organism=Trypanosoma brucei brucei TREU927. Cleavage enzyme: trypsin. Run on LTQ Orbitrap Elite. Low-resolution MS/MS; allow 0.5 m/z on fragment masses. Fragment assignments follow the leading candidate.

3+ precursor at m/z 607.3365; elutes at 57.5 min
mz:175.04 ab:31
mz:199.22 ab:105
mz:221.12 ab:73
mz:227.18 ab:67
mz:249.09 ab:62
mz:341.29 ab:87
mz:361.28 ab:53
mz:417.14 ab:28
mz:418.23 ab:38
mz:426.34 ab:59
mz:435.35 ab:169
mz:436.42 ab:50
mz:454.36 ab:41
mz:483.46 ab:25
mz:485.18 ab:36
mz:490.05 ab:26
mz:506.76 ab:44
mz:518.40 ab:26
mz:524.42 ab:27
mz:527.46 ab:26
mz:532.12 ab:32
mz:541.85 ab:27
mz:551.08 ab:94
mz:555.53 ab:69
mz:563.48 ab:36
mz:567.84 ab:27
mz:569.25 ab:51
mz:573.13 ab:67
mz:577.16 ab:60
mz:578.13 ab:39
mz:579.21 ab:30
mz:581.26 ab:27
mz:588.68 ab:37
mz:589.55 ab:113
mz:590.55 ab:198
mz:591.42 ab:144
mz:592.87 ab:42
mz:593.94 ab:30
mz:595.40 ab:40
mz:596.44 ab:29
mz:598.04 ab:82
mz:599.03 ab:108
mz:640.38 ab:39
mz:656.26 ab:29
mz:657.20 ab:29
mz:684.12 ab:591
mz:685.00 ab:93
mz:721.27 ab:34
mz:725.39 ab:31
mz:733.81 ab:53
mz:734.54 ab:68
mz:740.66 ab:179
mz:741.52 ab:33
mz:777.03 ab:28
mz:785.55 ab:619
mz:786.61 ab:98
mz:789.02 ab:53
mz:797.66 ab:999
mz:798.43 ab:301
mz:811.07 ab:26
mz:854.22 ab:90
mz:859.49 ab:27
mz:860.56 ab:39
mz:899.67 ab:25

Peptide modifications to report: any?
Yes, the peptide has carbamidomethylation on C8.

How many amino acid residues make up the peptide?
The peptide is 15 residues long.

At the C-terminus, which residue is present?
K = lysine.

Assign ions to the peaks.
684.12,y11^2
740.66,y12^2
797.66,y13^2
854.22,y14^2
227.18,b2
341.29,b3
454.36,b4
640.38,b5
599.03,b10^2
199.22,a2

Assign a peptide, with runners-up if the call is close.
LLNLWADC(+57.02)LPLHVQK
Probability correct: 99%
Not ruled out: nothing close